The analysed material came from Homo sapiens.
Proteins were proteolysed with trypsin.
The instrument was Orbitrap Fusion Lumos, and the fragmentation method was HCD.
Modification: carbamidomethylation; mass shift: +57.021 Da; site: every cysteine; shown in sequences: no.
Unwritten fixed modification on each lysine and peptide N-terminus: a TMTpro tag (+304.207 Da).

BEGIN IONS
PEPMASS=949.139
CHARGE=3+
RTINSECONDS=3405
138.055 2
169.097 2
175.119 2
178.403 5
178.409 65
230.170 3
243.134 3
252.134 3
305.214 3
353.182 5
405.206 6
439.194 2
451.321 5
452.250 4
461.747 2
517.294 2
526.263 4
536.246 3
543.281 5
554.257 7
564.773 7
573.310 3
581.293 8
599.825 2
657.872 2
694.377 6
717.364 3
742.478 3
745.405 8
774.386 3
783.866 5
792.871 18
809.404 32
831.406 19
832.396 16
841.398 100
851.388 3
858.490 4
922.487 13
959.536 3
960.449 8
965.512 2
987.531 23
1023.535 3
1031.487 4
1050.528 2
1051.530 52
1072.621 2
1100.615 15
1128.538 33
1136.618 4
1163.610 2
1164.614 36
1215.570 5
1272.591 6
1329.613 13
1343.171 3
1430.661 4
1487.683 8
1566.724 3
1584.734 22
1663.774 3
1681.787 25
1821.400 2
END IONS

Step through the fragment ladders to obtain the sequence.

With a charge of 3+, the precursor at m/z 949.139 amounts to 2844.395 Da as a neutral molecule.

y series, read from the C-terminus, starting from water plus a proton (19.018):
y1 175.119: +156.101 = R
y ion 573.310: +398.191 = a gap, left open
y ion 717.364: +144.054 = a gap consistent with G + S
y ion 774.386: +57.022 = G
y ion 831.406: +57.020 = G
y ion 960.449: +129.043 = E
y ion 1031.487: +71.038 = A
y ion 1128.538: +97.051 = P
y ion 1215.570: +87.032 = S
y ion 1272.591: +57.021 = G
y ion 1329.613: +57.022 = G
y ion 1430.661: +101.048 = T
y ion 1487.683: +57.022 = G
y ion 1584.734: +97.051 = P
y ion 1681.787: +97.053 = P
Remainder from the last y ion to MH+: 1163.62 = a gap, left open

Reading the b ions from the N-terminus, with a proton (1.007) as the start:
b1 452.250: +451.243 = M(+15.99) with the terminal +304.21
b2 581.293: +129.043 = E
b3 694.377: +113.084 = L/I
b4 809.404: +115.027 = D
b5 922.487: +113.083 = L/I
b6 1051.530: +129.043 = E
b7 1164.614: +113.084 = L/I

Reading, N- to C-terminus: M(ox)ELDLELPPGTGGSPAEGG<144.054><398.191>R (unresolved stretches are given as masses). Each L may be isoleucine.

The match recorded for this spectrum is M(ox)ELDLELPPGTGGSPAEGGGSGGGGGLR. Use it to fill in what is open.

144.054 Da is GS, whose residues add up to 144.053.
398.191 Da is GGGGGL, whose residues add up to 398.191.
The whole peptide comes to 2844.388 Da, against 2844.395 measured.

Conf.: 99%
Peak annotations: 169.097 is int(PA), 175.119 is y1, 243.134 is int(EL), 252.134 is int(PPG), 305.214 is intact tag, 353.182 is int(PPGT), 452.250 is b1, 517.294 is b2-CH4SO, 564.773 is y14++, 573.310 is y7, 581.293 is b2, 694.377 is b3, 717.364 is y9, 745.405 is b4-CH4SO, 774.386 is y10, 783.866 is y20-H2O++, 792.871 is y20++, 809.404 is b4, 831.406 is y11, 832.396 is y21-H2O++, 841.398 is y21++, 858.490 is b5-CH4SO, 922.487 is b5, 960.449 is y12, 987.531 is b6-CH4SO, 1023.535 is a6, 1031.487 is y13, 1051.530 is b6, 1100.615 is b7-CH4SO, 1128.538 is y14, 1136.618 is a7, 1164.614 is b7, 1215.570 is y15, 1272.591 is y16, 1329.613 is y17, 1430.661 is y18, 1487.683 is y19, 1566.724 is y20-H2O, 1584.734 is y20, 1663.774 is y21-H2O, 1681.787 is y21